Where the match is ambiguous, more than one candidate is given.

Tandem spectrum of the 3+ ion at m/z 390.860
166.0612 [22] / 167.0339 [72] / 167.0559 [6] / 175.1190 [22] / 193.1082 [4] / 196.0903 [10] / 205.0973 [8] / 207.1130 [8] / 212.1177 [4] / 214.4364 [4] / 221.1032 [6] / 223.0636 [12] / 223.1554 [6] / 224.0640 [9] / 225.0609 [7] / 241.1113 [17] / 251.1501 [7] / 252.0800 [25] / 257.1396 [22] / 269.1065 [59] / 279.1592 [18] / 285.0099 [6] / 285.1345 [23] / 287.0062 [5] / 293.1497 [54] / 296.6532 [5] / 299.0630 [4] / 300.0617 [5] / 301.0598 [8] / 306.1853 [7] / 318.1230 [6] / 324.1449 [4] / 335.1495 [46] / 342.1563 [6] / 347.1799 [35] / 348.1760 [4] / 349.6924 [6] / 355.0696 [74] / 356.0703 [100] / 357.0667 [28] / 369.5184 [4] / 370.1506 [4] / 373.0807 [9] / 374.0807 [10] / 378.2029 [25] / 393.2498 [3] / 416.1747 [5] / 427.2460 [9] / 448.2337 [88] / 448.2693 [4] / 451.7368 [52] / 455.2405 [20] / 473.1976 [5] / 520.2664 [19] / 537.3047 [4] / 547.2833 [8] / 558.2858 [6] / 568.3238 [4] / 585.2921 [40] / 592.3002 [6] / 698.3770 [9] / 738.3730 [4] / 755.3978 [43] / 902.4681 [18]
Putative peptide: MHFGLHIC(cam)R
Probability: 0.99
Molecular formula: C51H79N17O11S2
Theoretical neutral mass: 1169.5586 Da
Bond coverage: 8 of 8
Precursor neutral mass: 1169.558 Da
Peaks accounted for:
166.0612 [22] "none" / 167.0339 [72] "none" / 167.0559 [6] "none" / 175.1190 [22] "y_1" / 193.1082 [4] "none" / 196.0903 [10] "none" / 205.0973 [8] "int FG" / 207.1130 [8] "none" / 212.1177 [4] "none" / 214.4364 [4] "none" / 221.1032 [6] "none" / 223.0636 [12] "none" / 223.1554 [6] "int LH-CO" / 224.0640 [9] "none" / 225.0609 [7] "none" / 241.1113 [17] "a_2" / 251.1501 [7] "int LH" / 252.0800 [25] "none" / 257.1396 [22] "int HF-CO" / 269.1065 [59] "b_2" / 279.1592 [18] "none" / 285.0099 [6] "none" / 285.1345 [23] "int HF" / 287.0062 [5] "none" / 293.1497 [54] "y_4++" / 296.6532 [5] "none" / 299.0630 [4] "none" / 300.0617 [5] "none" / 301.0598 [8] "none" / 306.1853 [7] "none" / 318.1230 [6] "y_2-NH3" / 324.1449 [4] "none" / 335.1495 [46] "y_2" / 342.1563 [6] "int HFG" / 347.1799 [35] "y_8+++" / 348.1760 [4] "none" / 349.6924 [6] "y_5++" / 355.0696 [74] "none" / 356.0703 [100] "none" / 357.0667 [28] "none" / 369.5184 [4] "none" / 370.1506 [4] "none" / 373.0807 [9] "none" / 374.0807 [10] "none" / 378.2029 [25] "y_6++" / 393.2498 [3] "none" / 416.1747 [5] "b_3" / 427.2460 [9] "none" / 448.2337 [88] "y_3" / 448.2693 [4] "none" / 451.7368 [52] "y_7++" / 455.2405 [20] "int HFGL" / 473.1976 [5] "b_4" / 520.2664 [19] "y_8++" / 537.3047 [4] "none" / 547.2833 [8] "none" / 558.2858 [6] "none" / 568.3238 [4] "none" / 585.2921 [40] "y_4" / 592.3002 [6] "none" / 698.3770 [9] "y_5" / 738.3730 [4] "y_6-NH3" / 755.3978 [43] "y_6" / 902.4681 [18] "y_7"

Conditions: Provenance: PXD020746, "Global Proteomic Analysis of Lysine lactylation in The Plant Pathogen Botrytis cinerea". Sample details: organism: Botrytis cinerea; strain: B05.10; material: mycelium; genotype: wild type; medium: YEPD; extract: anti-lactyllysine enriched tryptic peptides. The digest was prepared with trypsin. MS instrument: Q Exactive HF | fragmentation: HCD.